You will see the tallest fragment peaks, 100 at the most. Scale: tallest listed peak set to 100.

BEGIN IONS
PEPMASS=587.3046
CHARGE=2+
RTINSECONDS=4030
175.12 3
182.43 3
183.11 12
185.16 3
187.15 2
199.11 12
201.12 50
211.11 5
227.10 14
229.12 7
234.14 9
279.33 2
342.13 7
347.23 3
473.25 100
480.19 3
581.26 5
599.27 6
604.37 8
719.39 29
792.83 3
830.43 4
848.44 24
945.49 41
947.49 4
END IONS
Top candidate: EVPEDGSLLSK (confidence 0.99)
Monoisotopic mass: 1172.5925 Da; Precursor mass error: +1.8 ppm; Intensity explained: 89%; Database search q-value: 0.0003; Observed mass: 1172.595 Da
Peak identities:
473.25  y9^2+
201.12  a2
945.49  y9
719.39  y7
848.44  y8
227.10  PE internal
199.11  PE-CO internal
234.14  y2
604.37  y6
229.12  b2
342.13  PED internal
599.27  PEDGSL internal
211.11  b2-H2O
830.43  y8-H2O
347.23  y3

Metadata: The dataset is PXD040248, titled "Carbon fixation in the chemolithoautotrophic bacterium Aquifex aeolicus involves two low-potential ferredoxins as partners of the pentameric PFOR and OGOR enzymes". Species: Aquifex aeolicus. Recorded for this sample: strain: VF5; material: cells; medium: SME mineral medium with H2/CO2 and thiosulfate; time: late exponential phase; extract: soluble fraction. Enzymatic digestion was performed using trypsin. Instrument: Q Exactive, HCD.